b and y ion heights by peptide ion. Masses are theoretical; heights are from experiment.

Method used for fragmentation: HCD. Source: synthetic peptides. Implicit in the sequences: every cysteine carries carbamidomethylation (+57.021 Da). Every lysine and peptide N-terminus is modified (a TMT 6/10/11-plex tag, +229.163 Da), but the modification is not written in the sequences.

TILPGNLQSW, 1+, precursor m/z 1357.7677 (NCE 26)
331.218 6 b1
420.188 1 y3
444.302 24 b2
557.386 100 b3
654.439 3 b4
711.460 6 b5
801.389 99 y7
825.503 24 b6
914.473 28 y8
938.587 38 b7
1027.557 5 y9
1066.646 42 b8
1153.678 37 b9

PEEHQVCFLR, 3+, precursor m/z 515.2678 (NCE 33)
175.119 35 y1
288.203 10 y2
298.155 5 y4 2+
347.689 34 y5 2+
361.687 63 b4 2+
411.718 24 y6 2+
425.716 100 b5 2+
435.271 20 y3
456.266 42 b2
475.251 17 b6 2+
480.248 14 y7 2+
544.769 4 y8 2+
555.266 11 b7 2+
585.308 100 b3
595.302 73 y4
628.800 2 b8 2+
694.370 85 y5
722.367 45 b4
822.429 39 y6
850.426 2 b5
959.488 2 y7

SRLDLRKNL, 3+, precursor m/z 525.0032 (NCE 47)
132.102 8 y1
237.155 11 b2 2+
302.205 5 y3 2+
317.202 11 b1
351.211 25 b4 2+
380.256 93 y4 2+
436.798 100 y5 2+
473.303 30 b2
485.803 9 b6 2+
603.403 29 y3
701.414 74 b4
814.498 4 b5